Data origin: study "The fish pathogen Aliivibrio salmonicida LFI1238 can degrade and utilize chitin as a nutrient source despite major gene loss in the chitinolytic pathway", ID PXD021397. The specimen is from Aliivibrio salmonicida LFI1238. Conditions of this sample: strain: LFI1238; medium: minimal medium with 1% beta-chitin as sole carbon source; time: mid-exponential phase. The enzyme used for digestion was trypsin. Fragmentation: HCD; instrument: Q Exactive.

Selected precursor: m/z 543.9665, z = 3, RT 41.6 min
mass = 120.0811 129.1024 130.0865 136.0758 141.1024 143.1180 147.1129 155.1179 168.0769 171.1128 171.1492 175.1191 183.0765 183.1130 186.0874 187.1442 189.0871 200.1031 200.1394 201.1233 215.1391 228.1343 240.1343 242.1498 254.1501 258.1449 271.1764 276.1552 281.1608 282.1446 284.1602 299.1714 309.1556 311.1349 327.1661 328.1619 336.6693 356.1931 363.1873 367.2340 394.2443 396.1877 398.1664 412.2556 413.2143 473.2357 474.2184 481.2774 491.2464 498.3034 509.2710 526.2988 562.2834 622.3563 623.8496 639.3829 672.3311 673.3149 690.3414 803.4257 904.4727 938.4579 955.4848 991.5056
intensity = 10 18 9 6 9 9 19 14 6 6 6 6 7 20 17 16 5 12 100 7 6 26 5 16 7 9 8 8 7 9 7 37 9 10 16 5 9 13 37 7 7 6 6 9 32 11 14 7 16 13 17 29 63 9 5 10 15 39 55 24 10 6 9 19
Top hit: NIQGIISTLQAQSEK, almost certain, 99%
Elemental formula: C69H120N20O25
Calculated monoisotopic mass: 1628.8733 Da
Precursor mass error: +2.6 ppm
Source protein: Methyl-accepting chemotaxis protein (VSAL_II0170, B6EQF2)
Organism: Aliivibrio salmonicida
Precursor neutral mass: 1628.878 Da
Order not fixed by the main ion series: N1-I2
Ions assigned:
- 129.1024: y1-H2O
- 130.0865: y1-NH3
- 143.1180: internal GI-CO
- 147.1129: y1
- 171.1128: internal GI
- 183.1130: internal IS-H2O
- 186.0874: internal QG
- 187.1442: internal TL-CO
- 189.0871: internal ST
- 200.1031: internal QA
- 200.1394: a2
- 201.1233: internal IS
- 215.1391: internal TL
- 228.1343: b2
- 242.1498: internal IQ
- 258.1449: y2-H2O
- 276.1552: y2
- 299.1714: internal IQG
- 328.1619: internal QAQ
- 336.6693: y6-H2O++
- 356.1931: b3
- 363.1873: y3
- 396.1877: b4-NH3
- 412.2556: internal IQGI
- 413.2143: b4
- 473.2357: y4-H2O
- 474.2184: y4-NH3
- 491.2464: y4
- 498.3034: a5
- 509.2710: b5-NH3
- 526.2988: b5
- 562.2834: y5
- 622.3563: b6-NH3
- 639.3829: b6
- 672.3311: y6-H2O
- 673.3149: y6-NH3
- 690.3414: y6
- 803.4257: y7
- 904.4727: y8
- 991.5056: y9